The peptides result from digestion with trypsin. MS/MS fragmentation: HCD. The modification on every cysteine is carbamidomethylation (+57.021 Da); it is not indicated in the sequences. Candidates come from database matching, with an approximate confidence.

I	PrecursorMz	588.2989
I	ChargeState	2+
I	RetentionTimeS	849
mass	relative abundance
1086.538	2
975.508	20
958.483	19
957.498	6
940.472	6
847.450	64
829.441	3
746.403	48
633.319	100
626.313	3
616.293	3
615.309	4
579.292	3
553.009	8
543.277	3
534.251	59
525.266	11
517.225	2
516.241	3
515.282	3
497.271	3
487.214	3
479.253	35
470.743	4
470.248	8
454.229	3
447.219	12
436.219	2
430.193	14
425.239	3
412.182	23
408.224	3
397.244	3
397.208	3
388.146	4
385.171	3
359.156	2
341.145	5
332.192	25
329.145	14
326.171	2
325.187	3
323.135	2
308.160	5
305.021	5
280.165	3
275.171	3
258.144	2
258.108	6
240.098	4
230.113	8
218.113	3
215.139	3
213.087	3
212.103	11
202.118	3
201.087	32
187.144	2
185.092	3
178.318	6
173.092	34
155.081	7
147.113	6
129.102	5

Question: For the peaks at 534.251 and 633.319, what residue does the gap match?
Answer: The spacing comes out at 99.068. That corresponds to valine (V), residue mass 99.068.

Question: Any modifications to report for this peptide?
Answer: No, nothing to report.

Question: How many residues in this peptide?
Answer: Its length is 11 residues.

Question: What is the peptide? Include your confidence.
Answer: AEQTIVSDGQK, probability 0.99

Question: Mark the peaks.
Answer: 129.102 y1-H2O | 147.113 y1 | 173.092 a2 | 187.144 TI-CO internal | 201.087 b2 | 202.118 QT-CO internal | 212.103 QT-H2O internal | 215.139 TI internal | 230.113 QT internal | 240.098 EQ-H2O internal | 258.108 EQ internal | 258.144 y2-NH3 | 275.171 y2 | 308.160 y6-H2O^2 | 329.145 b3 | 332.192 y3 | 341.145 EQT-H2O internal | 359.156 EQT internal | 388.146 SDGQ internal | 412.182 b4-H2O | 430.193 b4 | 447.219 y4 | 479.253 y9-H2O^2 | 515.282 a5 | 516.241 y5-H2O | 517.225 y5-NH3 | 525.266 b5-H2O | 534.251 y5 | 543.277 b5 | 579.292 prec-H2O^2 | 615.309 y6-H2O | 616.293 y6-NH3 | 633.319 y6 | 746.403 y7 | 829.441 y8-H2O | 847.450 y8 | 957.498 y9-H2O | 958.483 y9-NH3 | 975.508 y9 | 1086.538 y10-H2O

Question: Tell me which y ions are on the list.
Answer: y1, y2, y3, y4, y5, y6, y7, y8 and y9.